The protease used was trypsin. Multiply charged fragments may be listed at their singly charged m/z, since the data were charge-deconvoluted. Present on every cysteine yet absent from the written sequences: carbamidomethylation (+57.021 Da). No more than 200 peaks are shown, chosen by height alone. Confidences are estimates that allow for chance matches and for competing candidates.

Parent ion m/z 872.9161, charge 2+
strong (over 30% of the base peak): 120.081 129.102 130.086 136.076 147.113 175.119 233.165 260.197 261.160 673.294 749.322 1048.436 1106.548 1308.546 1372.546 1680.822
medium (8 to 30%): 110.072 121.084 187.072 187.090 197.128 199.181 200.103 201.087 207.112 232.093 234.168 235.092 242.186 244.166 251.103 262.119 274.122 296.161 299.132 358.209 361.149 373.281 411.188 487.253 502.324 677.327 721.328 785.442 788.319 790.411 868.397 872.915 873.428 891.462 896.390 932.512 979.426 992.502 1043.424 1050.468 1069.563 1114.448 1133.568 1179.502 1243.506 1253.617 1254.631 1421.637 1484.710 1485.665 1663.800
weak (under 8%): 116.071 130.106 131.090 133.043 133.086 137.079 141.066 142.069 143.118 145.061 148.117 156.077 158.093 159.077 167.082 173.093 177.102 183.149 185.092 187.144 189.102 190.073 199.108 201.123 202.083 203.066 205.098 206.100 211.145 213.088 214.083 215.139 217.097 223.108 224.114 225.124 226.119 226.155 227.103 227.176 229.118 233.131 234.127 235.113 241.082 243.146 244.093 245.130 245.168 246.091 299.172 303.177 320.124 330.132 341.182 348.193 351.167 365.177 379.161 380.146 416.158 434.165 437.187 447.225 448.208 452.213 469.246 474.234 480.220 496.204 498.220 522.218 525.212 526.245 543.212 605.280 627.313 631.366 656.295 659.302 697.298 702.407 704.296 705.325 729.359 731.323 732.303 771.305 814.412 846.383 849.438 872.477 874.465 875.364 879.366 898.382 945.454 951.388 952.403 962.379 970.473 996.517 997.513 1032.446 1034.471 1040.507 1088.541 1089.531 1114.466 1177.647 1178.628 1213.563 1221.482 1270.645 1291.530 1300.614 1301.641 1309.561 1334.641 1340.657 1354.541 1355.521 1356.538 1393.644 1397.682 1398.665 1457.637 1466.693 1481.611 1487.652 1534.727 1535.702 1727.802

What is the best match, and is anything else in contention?
(pyro)-QLADSNHFM(ox)AEEILK (very high, 99%)

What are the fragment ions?
m/z 147.113: y1 +K
m/z 260.197: y2 +L
m/z 373.281: y3 +I
m/z 502.324: y4 +E
m/z 631.366: y5 +E
m/z 702.407: y6 +A
m/z 849.438: y7 +M(ox)
m/z 996.517: y8 +F
m/z 1133.568: y9 +H
m/z 1334.641: y11 +SN
m/z 225.124: b2 +(pyro)-QL
m/z 296.161: b3 +A
m/z 411.188: b4 +D
m/z 498.220: b5 +S
m/z 749.322: b7 +NH
m/z 896.390: b8 +F
m/z 1043.424: b9 +M(ox)
m/z 522.218: b9^2
m/z 1114.466: b10 +A
m/z 1243.506: b11 +E
m/z 1372.546: b12 +E
m/z 129.102: y1-H2O
m/z 130.086: y1-NH3
m/z 242.186: y2-H2O
m/z 785.442: y7-CH4SO
m/z 932.512: y8-CH4SO
m/z 1069.563: y9-CH4SO
m/z 1270.645: y11-CH4SO
m/z 207.112: b2-H2O
m/z 879.366: b8-NH3
m/z 979.426: b9-CH4SO
m/z 1050.468: b10-CH4SO
m/z 1179.502: b11-CH4SO
m/z 1308.546: b12-CH4SO
m/z 1354.541: b12-H2O
m/z 1355.521: b12-NH3
m/z 1421.637: b13-CH4SO
m/z 1534.727: b14-CH4SO
m/z 197.128: a2
m/z 721.328: a7
m/z 868.397: a8
m/z 872.915: prec^2
m/z 330.132: internal AEE
m/z 110.072: imm H
m/z 120.081: imm F
m/z 121.084: imm F iso1
m/z 130.106: y1-H2O iso1
m/z 131.090: y1-NH3 iso1
m/z 148.117: y1 iso1
m/z 997.513: y8 iso1

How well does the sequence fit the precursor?
+2.2 ppm, based on a calculated m/z of 872.9142.

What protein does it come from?
Spectrin beta chain, non-erythrocytic 1 (LOC118278469, A0A9R0E5Y1, Spodoptera frugiperda), residues 2968 to 2982 (other genes whose proteins hold it: 2).

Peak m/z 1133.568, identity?
The signal at m/z 1133.568 corresponds to y9, namely the last 9 residues (HFMAEEILK), charge 1+.